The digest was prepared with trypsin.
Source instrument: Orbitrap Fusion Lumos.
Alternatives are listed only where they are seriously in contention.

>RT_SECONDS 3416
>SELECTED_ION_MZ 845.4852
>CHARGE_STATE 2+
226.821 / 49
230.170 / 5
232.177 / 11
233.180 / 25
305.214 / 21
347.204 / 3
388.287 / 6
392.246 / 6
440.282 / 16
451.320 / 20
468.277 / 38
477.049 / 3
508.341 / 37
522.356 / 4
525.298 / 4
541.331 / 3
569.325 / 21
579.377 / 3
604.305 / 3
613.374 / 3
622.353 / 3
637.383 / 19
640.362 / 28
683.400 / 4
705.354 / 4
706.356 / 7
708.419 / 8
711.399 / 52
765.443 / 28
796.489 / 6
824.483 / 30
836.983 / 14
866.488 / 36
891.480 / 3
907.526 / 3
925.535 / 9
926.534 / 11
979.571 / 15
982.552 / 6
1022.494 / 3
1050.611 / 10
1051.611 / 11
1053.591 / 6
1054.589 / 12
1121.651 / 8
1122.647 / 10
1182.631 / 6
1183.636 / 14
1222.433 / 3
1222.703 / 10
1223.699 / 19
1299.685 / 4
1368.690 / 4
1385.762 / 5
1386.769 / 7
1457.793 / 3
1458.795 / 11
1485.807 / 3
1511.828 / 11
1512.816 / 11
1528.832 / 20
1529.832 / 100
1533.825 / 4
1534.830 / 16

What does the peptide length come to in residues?
11 residues in total.

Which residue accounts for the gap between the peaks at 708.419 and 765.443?
A residue mass of 57.021, that of glycine (G), matches the observed gap of 57.024.

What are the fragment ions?
y1 +K[TMTpro] at 451.320; y2 +G at 508.341; y3 +E at 637.383; y4 +A at 708.419; y5 +G at 765.443; y6 +T at 866.488; y7 +I at 979.571; y8 +A at 1050.611; y9 +A at 1121.651; y10 +T at 1222.703; b1 +[TMTpro]-Y at 468.277; b2 +T at 569.325; b3 +A at 640.362; b4 +A at 711.399; b5 +I at 824.483; b6 +T at 925.535; b7 +G at 982.552; b8 +A at 1053.591; b9 +E at 1182.631; b3-H2O at 622.353; b6-H2O at 907.526; a1 at 440.282; a2 at 541.331; a4 at 683.400; a5 at 796.489; whole tag at 305.214; y8 13C at 1051.611; y9 13C at 1122.647

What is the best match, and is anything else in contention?
[TMTpro]-YTAAITGAEGK[TMTpro]
Assignment confidence: 99%

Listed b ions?
b1, b2, b3, b4, b5, b6, b7, b8 and b9.